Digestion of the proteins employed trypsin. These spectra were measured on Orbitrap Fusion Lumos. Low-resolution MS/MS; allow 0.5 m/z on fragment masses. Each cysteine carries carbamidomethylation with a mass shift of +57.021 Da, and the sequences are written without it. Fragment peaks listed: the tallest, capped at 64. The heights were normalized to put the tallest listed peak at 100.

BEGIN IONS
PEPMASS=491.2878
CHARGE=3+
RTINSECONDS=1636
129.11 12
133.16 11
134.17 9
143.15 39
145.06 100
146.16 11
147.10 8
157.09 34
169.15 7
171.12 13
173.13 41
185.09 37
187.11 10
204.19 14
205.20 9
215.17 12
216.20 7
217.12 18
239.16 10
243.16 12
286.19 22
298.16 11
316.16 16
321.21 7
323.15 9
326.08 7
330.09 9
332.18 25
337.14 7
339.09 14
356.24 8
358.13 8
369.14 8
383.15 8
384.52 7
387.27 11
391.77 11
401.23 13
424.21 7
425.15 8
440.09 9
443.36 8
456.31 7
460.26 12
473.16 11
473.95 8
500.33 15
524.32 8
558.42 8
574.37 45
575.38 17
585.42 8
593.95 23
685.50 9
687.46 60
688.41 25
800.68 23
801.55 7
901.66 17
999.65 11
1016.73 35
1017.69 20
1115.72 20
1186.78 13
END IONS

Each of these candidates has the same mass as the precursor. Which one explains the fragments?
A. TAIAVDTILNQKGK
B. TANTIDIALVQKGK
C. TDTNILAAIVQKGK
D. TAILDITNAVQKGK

A - TAIAVDTILNQKGK. The b and y ion matches total 18 for A, 8 for B, 8 for C and 10 for D.

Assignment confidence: 0.99
Assigned peaks: y2 (204.19) | y3 (332.18) | y4 (460.26) | y5 (574.37) | y6 (687.46) | y7 (800.68) | y7++ (401.23) | y8 (901.66) | y9 (1016.73) | y10 (1115.72) | y10++ (558.42) | y11 (1186.78) | y11++ (593.95) | b2 (173.13) | b3 (286.19) | b5 (456.31) | y1-H2O (129.11) | y2-NH3 (187.11) | a2 (145.06) | y5 isotope (575.38) | y6 isotope (688.41) | y7 isotope (801.55) | y9 isotope (1017.69)